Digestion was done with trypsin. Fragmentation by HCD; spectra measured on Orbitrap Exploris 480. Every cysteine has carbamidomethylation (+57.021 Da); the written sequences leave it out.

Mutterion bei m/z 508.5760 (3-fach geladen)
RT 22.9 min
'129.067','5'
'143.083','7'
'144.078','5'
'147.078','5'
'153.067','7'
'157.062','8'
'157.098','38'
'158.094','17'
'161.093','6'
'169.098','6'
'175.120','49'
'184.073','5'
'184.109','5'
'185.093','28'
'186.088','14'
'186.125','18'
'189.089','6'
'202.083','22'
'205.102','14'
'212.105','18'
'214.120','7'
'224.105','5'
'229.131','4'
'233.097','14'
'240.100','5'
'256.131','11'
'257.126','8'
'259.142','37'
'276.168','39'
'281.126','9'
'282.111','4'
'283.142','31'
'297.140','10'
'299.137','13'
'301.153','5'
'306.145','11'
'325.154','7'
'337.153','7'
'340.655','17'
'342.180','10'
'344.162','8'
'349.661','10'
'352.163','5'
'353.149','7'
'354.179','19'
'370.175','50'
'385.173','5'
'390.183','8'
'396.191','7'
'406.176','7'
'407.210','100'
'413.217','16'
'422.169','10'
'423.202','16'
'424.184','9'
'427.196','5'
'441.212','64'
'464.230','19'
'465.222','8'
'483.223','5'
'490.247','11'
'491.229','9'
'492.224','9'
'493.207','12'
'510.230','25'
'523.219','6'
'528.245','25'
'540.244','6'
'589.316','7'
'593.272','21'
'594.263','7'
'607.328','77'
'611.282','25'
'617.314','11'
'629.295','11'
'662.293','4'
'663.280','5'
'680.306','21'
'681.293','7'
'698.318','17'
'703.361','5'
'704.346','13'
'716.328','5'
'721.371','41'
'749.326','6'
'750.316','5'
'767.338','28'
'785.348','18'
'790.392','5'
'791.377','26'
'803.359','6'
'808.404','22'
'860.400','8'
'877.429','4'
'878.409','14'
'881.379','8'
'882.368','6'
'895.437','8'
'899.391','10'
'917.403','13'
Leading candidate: SPNAASTSSNVTMTR - more likely than not; PSNAASTSSNVTMTR - less likely
Neutral mass: 1522.706 Da
Annotation under the best match: [(407.210, "y3"), (607.328, "y5"), (441.212, "b5"), (370.175, "b4"), (175.120, "y1"), (721.371, "y6"), (276.168, "y2"), (157.098, "a2"), (259.142, "y2-NH3"), (283.142, "int(PNA)"), (185.093, "b2"), (791.377, "y7-NH3"), (528.245, "b6"), (611.282, "b7-H2O"), (510.230, "b6-H2O"), (808.404, "y7"), (202.083, "int(SN)"), (354.179, "int(PNAA)"), (785.348, "b9-H2O"), (186.125, "int(NV-CO)"), (212.105, "int(PN)"), (698.318, "b8-H2O"), (158.094, "y1-NH3"), (423.202, "b5-H2O"), (413.217, "a5"), (878.409, "y8-NH3"), (233.097, "int(TM)"), (205.102, "int(TM-CO)"), (186.088, "int(NA)"), (299.137, "b3"), (917.403, "b10"), (704.346, "y6-NH3"), (490.247, "y4-H2O"), (629.295, "b7"), (342.180, "a4"), (899.391, "b10-H2O"), (424.184, "b5-NH3"), (491.229, "y4-NH3"), (281.126, "b3-H2O"), (895.437, "y8"), (344.162, "int(NAAS)"), (257.126, "int(NAA)"), (390.183, "y3-NH3"), (589.316, "y5-H2O"), (353.149, "b4-NH3"), (396.191, "y7-NH3 2+"), (143.083, "int(AA)"), (214.120, "int(NV)"), (189.089, "int(ST)"), (803.359, "b9"), (161.093, "int(ST-CO)"), (301.153, "int(SNV)"), (716.328, "b8"), (790.392, "y7-H2O"), (184.109, "int(PN-CO)"), (352.163, "b4-H2O"), (184.073, "int(SN-H2O)"), (703.361, "y6-H2O"), (282.111, "b3-NH3"), (877.429, "y8-H2O")]